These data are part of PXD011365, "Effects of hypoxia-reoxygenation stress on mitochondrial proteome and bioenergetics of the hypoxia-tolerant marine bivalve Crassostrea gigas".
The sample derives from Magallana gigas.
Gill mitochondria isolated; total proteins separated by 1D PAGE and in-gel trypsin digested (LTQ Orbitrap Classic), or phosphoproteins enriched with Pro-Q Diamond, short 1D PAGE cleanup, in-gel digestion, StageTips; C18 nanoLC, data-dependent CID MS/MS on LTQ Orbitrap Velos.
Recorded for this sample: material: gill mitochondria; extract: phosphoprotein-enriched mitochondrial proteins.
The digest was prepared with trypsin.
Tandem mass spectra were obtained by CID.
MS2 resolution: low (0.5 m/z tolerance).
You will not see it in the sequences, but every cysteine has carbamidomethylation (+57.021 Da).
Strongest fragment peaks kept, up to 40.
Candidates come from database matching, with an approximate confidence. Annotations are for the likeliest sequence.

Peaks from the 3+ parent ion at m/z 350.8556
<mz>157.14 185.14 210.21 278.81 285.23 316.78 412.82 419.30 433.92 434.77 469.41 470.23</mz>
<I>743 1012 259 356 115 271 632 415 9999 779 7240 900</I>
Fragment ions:
* 185.14 = b2
* 210.21 = y3^2+
* 278.81 = y4^2+
* 316.78 = b5^2+
* 419.30 = y3
* 433.92 = y6^2+
* 469.41 = y7^2+
Call: IAYFHPFR
Certainty: firm, 99%
Modifications: none | Chemical formula: C53H71N13O10 | Precursor mass error: +0.3 ppm | Intensity explained: 86% | Neutral mass: 1049.545 Da | Residues whose order the peaks leave open: Y3-F4, P6-R8